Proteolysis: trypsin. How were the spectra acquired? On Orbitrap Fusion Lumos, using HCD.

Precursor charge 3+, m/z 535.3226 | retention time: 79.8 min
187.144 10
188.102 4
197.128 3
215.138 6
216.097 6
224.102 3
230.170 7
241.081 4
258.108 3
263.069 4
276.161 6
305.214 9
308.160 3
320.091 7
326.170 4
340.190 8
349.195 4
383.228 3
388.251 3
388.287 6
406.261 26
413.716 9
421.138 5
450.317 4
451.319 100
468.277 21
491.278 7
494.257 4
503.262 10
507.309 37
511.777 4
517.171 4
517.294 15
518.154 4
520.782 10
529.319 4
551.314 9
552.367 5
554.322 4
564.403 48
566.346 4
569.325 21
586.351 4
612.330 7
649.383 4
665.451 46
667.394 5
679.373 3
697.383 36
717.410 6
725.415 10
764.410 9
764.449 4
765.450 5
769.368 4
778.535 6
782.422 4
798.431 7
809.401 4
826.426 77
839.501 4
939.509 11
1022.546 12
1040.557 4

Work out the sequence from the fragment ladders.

The precursor, m/z 535.3226 with charge state 3+, has neutral mass 1602.946 Da.

y series (read from the C-terminus; start 19.018, water plus a proton):
y1 451.319: +432.301 = K(+304.21)
y2 564.403: +113.084 = L/I
y3 665.451: +101.048 = T
y4 778.535: +113.084 = L/I
From the last y ion to the whole peptide (MH+): 825.42 = a gap, not read here

b series, N-terminal residue first, counted from a proton (1.007):
b1 468.277: +467.270 = Y with the terminal +304.21
b2 569.325: +101.048 = T
b3 697.383: +128.058 = Q
b4 826.426: +129.043 = E
b5 939.509: +113.083 = L/I
b6 1040.557: +101.048 = T
Interval from the last b ion to the full peptide (MH+ less H2O): 545.39 = maybe K(+304.21) + L/I; order not shown

The matched peptide reads [TMTpro]-YTQELTLK[TMTpro] and has a calculated mass of 1602.948 Da. The ladders do not distinguish L from I.

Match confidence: secure
Fragment matches: 187.144 int(LT-28), 197.128 int(LT-18), 215.138 int(LT), 258.108 int(QE), 305.214 intact tag, 451.319 y1, 468.277 b1, 529.319 precursor-18(3+), 551.314 b2-18, 564.403 y2, 569.325 b2, 665.451 y3, 679.373 b3-18, 697.383 b3, 778.535 y4, 798.431 a4, 809.401 b4-17, 826.426 b4, 939.509 b5, 1022.546 b6-18, 1040.557 b6
Likely also present: [TMTpro]-SGYLLPDTK[TMTpro] (3+), giving 552.367 y2, 612.330 b3, 667.394 y3, 725.415 b4, 764.449 y4